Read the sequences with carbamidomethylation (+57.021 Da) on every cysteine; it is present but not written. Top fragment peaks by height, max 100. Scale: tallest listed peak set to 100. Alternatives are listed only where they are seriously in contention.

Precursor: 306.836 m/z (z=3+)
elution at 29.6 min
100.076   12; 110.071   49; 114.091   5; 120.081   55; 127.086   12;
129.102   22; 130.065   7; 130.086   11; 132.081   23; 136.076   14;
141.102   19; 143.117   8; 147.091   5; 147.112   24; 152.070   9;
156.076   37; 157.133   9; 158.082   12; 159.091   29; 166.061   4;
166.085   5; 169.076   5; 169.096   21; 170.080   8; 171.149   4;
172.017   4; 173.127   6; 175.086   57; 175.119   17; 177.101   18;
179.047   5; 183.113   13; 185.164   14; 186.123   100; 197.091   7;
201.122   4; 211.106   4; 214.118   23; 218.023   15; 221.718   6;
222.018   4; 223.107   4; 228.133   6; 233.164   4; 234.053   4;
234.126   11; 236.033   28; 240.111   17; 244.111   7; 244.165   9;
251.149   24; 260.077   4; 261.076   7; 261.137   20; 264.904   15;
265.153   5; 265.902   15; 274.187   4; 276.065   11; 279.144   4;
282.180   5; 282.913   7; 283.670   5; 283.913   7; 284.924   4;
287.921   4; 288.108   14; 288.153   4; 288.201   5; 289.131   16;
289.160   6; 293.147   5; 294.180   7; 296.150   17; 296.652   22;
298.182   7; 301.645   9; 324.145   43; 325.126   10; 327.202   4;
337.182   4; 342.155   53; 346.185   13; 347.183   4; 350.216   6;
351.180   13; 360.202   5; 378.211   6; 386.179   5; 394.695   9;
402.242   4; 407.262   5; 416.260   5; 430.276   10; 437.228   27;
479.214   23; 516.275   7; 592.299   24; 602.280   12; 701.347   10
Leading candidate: LNVLHWH
Reliability: 95%
Formula: C44H63N13O9 | Matched intensity: 27% | Neutral mass: 917.486 Da | Cleavage: one end was not made by the enzyme
Peak annotations: 110.07 H immonium, 156.08 y1, 159.09 W immonium, 211.11 b2-NH3, 228.13 b2, 240.11 y3^2, 296.65 y4^2, 324.15 y2-H2O, 327.20 b3, 342.16 y2, 346.19 y5^2, 350.22 int VLH, 394.70 y6-NH3^2, 437.23 int LHW, 479.21 y3, 592.30 y4

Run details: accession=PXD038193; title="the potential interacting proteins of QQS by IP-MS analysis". The sample is from Arabidopsis thaliana. Sample conditions: material: anthers; time: flower stage 12-15; genotype: wild type; extract: anti-FLAG immunoprecipitation. Peptides were produced with trypsin as the protease. Note that the data were acquired on LTQ with HCD fragmentation.